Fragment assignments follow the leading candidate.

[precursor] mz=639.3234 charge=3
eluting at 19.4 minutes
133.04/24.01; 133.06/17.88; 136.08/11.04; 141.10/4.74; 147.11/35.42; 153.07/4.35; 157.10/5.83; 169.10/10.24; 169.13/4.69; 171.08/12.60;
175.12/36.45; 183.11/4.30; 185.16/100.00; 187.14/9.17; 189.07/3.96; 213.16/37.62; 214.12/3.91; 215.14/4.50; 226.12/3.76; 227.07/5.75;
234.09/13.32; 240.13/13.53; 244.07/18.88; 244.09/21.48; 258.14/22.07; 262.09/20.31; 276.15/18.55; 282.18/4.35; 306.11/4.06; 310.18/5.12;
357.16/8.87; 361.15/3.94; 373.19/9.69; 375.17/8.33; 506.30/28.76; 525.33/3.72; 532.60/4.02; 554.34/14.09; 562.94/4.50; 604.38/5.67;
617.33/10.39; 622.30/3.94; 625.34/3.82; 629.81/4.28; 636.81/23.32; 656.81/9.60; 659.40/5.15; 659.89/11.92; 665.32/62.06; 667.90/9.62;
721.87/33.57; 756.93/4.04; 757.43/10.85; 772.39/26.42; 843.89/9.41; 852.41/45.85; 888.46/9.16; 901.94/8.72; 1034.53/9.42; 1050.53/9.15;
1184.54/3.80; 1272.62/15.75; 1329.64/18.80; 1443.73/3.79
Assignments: 147.11 (y1); 276.15 (y2); 617.33 (y5); 888.46 (y7); 1272.62 (y11); 636.81 (y11^2); 1329.64 (y12); 665.32 (y12^2); 721.87 (y13^2); 772.39 (y14^2); 852.41 (y15^2); 901.94 (y16^2); 213.16 (b2); 373.19 (b3); 258.14 (y2-H2O); 656.81 (y12-NH3^2); 843.89 (y15-NH3^2); 185.16 (a2); 141.10 (PA-CO internal); 169.10 (PA internal); 187.14 (TL-CO internal); 215.14 (TL internal); 226.12 (GPA internal); 234.09 (C(cam)T-CO internal); 244.07 (C(cam)T-H2O internal); 262.09 (C(cam)T internal); 357.16 (C(cam)TL-H2O internal); 361.15 (VC(cam)T internal); 375.17 (C(cam)TL internal); 133.04 (immonium C(cam))
Shortlist:
  IVC(cam)TLGPATDRDNNLEK [0.99]
Modifications: carbamidomethylation on C3 | Chemical formula: C79H134N24O29S | Calculated monoisotopic mass: 1914.9469 Da | Explained intensity: 68% | Bonds covered: 10 of 16 | Protein match: Pyruvate kinase (pykA, B6ERK0) | Position in protein: 10-26 | Protein's organism: Aliivibrio salmonicida | Precursor neutral mass: 1914.948 Da | Residues whose order the peaks leave open: P7-D10, R11-D12, N13-L15

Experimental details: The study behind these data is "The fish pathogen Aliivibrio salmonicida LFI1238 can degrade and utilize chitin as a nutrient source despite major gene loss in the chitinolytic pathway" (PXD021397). Sample species: Aliivibrio salmonicida LFI1238. Experimental condition: strain: LFI1238; medium: minimal medium with 1% beta-chitin as sole carbon source; time: mid-exponential phase. Cleaved with trypsin. Peptides were fragmented with HCD and the spectra were recorded on Q Exactive.